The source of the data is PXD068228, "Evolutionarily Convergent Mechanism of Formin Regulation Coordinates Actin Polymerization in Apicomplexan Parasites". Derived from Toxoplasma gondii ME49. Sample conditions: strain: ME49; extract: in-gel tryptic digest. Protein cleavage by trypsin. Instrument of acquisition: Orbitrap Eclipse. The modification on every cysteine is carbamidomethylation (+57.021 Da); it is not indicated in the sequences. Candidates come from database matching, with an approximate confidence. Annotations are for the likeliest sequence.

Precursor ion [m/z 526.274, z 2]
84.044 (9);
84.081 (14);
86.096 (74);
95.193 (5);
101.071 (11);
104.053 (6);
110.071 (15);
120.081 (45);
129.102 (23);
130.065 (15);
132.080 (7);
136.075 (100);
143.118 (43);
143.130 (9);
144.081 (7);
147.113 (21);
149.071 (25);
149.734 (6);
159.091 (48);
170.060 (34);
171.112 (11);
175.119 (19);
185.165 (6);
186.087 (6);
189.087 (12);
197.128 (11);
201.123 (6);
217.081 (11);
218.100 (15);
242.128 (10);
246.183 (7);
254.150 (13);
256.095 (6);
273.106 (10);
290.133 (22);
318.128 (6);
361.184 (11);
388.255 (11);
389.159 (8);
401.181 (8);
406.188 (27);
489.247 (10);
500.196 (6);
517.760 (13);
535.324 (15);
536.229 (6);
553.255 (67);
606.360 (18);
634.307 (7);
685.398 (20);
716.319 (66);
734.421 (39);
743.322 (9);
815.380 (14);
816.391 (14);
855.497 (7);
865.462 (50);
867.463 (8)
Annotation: 84.044 = Q-17 immonium, 84.081 = K-17 immonium, 101.071 = Q immonium, 104.053 = M immonium, 120.081 = F immonium, 129.102 = y1-18, 147.113 = y1, 159.091 = W immonium, 246.183 = y2, 290.133 = a2, 318.128 = b2, 388.255 = y4, 500.196 = b4-17, 517.760 = parent-17(2+), 535.324 = y5, 606.360 = y6, 734.421 = y7, 865.462 = y8
Candidates, best first:
  WMQAFAAVK 99%
Theoretical neutral mass: 1050.5321 Da; Intensity explained: 32%; Backbone bonds with an ion: 7 of 8; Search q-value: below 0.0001; Species: Toxoplasma gondii; Neutral mass: 1050.533 Da; Order not shown by the fragments: none